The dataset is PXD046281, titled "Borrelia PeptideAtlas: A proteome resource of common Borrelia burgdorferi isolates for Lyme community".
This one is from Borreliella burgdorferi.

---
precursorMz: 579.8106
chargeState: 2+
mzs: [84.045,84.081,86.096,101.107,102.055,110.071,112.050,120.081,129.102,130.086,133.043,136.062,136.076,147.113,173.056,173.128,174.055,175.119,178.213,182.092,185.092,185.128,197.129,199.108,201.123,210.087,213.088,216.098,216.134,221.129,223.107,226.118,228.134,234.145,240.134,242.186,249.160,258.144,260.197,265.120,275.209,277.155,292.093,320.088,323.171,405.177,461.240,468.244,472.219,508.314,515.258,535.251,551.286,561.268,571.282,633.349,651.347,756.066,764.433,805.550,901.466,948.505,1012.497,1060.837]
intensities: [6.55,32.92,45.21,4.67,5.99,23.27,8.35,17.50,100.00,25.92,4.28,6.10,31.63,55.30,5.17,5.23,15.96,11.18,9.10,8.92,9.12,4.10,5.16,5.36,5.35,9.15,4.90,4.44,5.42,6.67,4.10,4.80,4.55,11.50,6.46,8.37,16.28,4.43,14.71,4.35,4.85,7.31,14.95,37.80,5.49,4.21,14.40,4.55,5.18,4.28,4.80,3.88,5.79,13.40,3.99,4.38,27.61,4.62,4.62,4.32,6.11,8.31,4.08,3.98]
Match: not identified